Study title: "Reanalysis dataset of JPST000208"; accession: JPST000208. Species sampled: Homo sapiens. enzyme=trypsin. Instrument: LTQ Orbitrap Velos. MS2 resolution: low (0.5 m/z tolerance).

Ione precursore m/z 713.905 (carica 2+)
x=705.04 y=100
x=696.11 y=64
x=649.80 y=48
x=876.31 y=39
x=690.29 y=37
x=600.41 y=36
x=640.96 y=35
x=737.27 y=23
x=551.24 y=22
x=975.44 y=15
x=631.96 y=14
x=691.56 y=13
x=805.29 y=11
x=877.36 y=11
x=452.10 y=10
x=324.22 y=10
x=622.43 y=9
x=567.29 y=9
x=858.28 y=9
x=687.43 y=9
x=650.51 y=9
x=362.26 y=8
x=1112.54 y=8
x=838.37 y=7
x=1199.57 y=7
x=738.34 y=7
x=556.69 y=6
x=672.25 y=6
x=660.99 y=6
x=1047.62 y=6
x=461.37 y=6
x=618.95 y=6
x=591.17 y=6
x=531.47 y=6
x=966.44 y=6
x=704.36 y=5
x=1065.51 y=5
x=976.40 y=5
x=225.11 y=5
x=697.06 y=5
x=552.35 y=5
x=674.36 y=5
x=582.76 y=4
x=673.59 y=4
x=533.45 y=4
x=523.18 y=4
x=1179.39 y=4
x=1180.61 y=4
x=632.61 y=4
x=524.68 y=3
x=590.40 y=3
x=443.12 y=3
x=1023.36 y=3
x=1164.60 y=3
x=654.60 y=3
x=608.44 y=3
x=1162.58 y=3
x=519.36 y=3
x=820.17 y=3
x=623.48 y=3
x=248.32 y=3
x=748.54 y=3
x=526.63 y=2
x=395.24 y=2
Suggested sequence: KVSHVADTKVNTK
Match confidence: near certain
Mods: none | Bonds covered: 10 of 12 | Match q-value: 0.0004 | Protein match: Melanoma-associated antigen D2 (MAGED2, Q9UNF1) | Residues the ladder does not order: N11-K13
Labelled peaks:
m/z 362.26: y3
m/z 690.29: y6
m/z 805.29: y7
m/z 876.31: y8
m/z 975.44: y9
m/z 1112.54: y10
m/z 556.69: y10(2+)
m/z 1199.57: y11
m/z 600.41: y11(2+)
m/z 649.80: y12(2+)
m/z 452.10: b4
m/z 551.24: b5
m/z 622.43: b6
m/z 737.27: b7
m/z 838.37: b8
m/z 966.44: b9
m/z 1065.51: b10
m/z 443.12: y4-H2O
m/z 672.25: y6-H2O
m/z 858.28: y8-H2O
m/z 1047.62: b10-H2O
m/z 1162.58: b11-NH3
m/z 523.18: a5
m/z 640.96: b12(2+) or y12-H2O(2+)
m/z 705.04: parent-H2O(2+)
m/z 552.35: b5 iso1
m/z 623.48: b6 iso1
m/z 738.34: b7 iso1
m/z 877.36: y8 iso1
m/z 976.40: y9 iso1